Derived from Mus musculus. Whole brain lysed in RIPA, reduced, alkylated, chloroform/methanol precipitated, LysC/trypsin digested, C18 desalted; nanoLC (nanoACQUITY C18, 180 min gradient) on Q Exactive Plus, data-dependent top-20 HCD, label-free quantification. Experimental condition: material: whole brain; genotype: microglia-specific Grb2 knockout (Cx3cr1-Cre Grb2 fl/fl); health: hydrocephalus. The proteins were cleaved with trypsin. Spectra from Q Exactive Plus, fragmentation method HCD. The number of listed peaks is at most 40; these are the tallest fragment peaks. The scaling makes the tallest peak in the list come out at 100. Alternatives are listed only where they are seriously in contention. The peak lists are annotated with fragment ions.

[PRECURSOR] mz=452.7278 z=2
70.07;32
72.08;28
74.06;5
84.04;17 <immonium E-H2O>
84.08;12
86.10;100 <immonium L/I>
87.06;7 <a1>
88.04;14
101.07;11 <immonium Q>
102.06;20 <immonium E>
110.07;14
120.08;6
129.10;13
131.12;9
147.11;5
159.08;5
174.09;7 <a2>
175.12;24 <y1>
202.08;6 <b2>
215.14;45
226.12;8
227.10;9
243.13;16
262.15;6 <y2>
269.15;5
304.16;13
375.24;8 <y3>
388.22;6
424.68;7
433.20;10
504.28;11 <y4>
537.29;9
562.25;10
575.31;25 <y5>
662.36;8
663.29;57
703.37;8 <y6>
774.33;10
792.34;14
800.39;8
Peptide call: NSQAEISR (confidence 0.99)
Modifications: none | Formula: C35H61N13O15 | Mass error: +0.0 ppm | Cleavages seen: 6 of 7 | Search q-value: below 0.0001 | Protein match: Ribosomal protein S6 kinase alpha-5 (Rps6ka5, Q8C050) | Position in protein: 261-268 | Measured neutral mass: 903.441 Da | Order taken from the database: N1-S2
Another precursor seems to contribute: LETEEER, charge 2, m/z 453.21; its peaks: 243.13 b2, 304.16 y2, 433.20 y3, 562.25 y4, 663.29 y5, 792.34 y6